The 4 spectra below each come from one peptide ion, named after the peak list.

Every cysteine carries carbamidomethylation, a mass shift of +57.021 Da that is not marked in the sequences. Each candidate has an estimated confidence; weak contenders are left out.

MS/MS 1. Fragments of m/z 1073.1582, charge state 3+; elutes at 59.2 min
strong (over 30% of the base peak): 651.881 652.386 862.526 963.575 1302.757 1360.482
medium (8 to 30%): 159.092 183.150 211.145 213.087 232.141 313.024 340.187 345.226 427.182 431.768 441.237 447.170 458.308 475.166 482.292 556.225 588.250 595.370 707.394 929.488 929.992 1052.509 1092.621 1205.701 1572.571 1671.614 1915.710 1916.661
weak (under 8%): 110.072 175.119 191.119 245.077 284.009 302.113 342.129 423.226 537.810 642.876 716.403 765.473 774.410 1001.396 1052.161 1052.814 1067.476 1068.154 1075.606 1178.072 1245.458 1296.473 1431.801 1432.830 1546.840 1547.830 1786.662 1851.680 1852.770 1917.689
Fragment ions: 110.072 imm(H) | 159.092 imm(W) | 175.119 y1 | 183.150 int(PL-CO) | 211.145 int(PL) | 213.087 int(DP) | 232.141 y2 | 245.077 int(ED) | 302.113 int(DW) | 340.187 int(EPL) | 342.129 int(DEP) | 345.226 y3 | 427.182 int(DPDV) | 431.768 y8++ | 441.237 int(PLET) | 447.170 a3 | 458.308 y4 | 475.166 b3 | 482.292 y9++ | 537.810 y10-H2O++ | 556.225 int(PDVDE) | 588.250 b4 | 595.370 y5 | 642.876 y12-H2O++ | 651.881 y12++ | 652.386 y6 | 707.394 y13-H2O++ | 716.403 y13++ | 765.473 y7 | 862.526 y8 | 929.488 y17++ | 929.992 y17++ M+1 | 963.575 y9 | 1001.396 b7 | 1067.476 parent-NH3+++ | 1092.621 y10 | 1205.701 y11 | 1245.458 b9 | 1302.757 y12 | 1360.482 b10 | 1431.801 y13 | 1546.840 y14 | 1547.830 y14 M+1 | 1572.571 b12 | 1786.662 b14 | 1915.710 b15
ID: (ac)-MDWLM(ox)EHEDDPDVDEPLETPLGHILGR (confident)
Mass error: +4.6 ppm
From protein: UBX domain-containing protein 1 (UBXN1, Q04323)
Order not fixed by the main ion series: M1-W3, M5-H7, E8-D9, P11-D12

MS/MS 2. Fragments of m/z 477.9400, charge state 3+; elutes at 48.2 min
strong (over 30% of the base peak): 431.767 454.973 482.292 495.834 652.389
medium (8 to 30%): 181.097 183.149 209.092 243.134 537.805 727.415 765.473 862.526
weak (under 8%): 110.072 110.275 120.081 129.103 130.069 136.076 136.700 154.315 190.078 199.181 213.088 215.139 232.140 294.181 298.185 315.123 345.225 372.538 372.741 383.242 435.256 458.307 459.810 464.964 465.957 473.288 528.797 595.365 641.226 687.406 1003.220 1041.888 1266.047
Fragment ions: 110.072 imm(H) | 209.092 b2-H2O | 215.139 int(LE-CO) | 232.140 y2 | 243.134 int(LE) | 298.185 y5++ | 345.225 y3 | 383.242 y7++ | 431.767 y8++ | 458.307 y4 | 473.288 y9-H2O++ | 482.292 y9++ | 537.805 y10-H2O++ | 595.365 y5 | 652.389 y6 | 765.473 y7 | 862.526 y8
ID: EPLETPLGHILGR (confident)
Mass error: +7.0 ppm
From protein: UBX domain-containing protein 1 (UBXN1, Q04323)
Order not fixed by the main ion series: E1-E4, G12-R13

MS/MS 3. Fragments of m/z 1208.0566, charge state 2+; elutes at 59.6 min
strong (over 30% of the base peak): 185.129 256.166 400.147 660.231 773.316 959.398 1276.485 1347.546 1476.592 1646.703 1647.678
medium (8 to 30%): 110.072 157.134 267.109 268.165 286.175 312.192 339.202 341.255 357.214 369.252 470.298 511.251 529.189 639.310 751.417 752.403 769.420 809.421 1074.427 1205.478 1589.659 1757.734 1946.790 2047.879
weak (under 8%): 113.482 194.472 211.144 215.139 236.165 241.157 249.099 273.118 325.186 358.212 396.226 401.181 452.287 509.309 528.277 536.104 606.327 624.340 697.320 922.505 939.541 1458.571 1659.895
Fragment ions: 110.072 imm(H) | 157.134 a2 | 185.129 b2 | 215.139 int(LT) | 249.099 int(EH-H2O) | 256.166 b3 | 267.109 int(EH) | 268.165 int(ALT-H2O) | 273.118 int(TGN) | 286.175 int(ALT) | 341.255 a4 | 369.252 b4 | 400.147 y3 | 401.181 int(TGNQ) | 452.287 b5-H2O | 470.298 b5 | 509.309 b6-H2O | 529.189 y4 | 624.340 b7-NH3 | 660.231 y5 | 751.417 b8-H2O | 752.403 b8-NH3 | 769.420 b8 | 773.316 y6 | 809.421 b9-NH3 | 922.505 b10-NH3 | 939.541 b10 | 959.398 y7 | 1074.427 y8 | 1205.478 y9 | 1276.485 y10 | 1347.546 y11 | 1458.571 y12-H2O | 1476.592 y12 | 1589.659 y13 | 1646.703 y14 | 1757.734 y15-NH3
ID: ALALTGNQGIEAAMDWLMEHED (confident)
Mass error: +4.3 ppm
From protein: UBX domain-containing protein 1 (UBXN1, Q04323)
Order not fixed by the main ion series: A1-L2, G6-Q8, H20-D22

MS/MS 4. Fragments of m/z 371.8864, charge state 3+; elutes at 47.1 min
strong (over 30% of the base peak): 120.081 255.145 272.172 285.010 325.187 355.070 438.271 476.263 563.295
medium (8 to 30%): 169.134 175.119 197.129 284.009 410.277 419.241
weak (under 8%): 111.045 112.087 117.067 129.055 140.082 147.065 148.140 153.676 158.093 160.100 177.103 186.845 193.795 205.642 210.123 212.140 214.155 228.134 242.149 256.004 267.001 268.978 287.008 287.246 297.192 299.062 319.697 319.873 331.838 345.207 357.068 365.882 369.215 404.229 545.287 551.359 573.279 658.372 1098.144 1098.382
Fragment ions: 112.087 imm(R-NH3) | 120.081 imm(F) | 158.093 y1-NH3 | 169.134 a2 | 175.119 y1 | 197.129 b2 | 210.123 y3++ | 214.155 int(QL-CO) | 228.134 int(VQ) | 242.149 int(QL) | 255.145 y2-NH3 | 272.172 y2 | 297.192 a3 | 325.187 b3 | 365.882 parent-H2O+++ | 410.277 a4 | 419.241 y3 | 438.271 b4 | 476.263 y4 | 545.287 y5-H2O | 551.359 b5 | 563.295 y5 | 658.372 y6-H2O
ID: PVQLLSGFPR (confident)
Mass error: +2.8 ppm
From protein: UBX domain-containing protein 1 (UBXN1, Q04323)
Order not fixed by the main ion series: P1-V2

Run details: The sample material stems from Homo sapiens. The fragmentation method was HCD.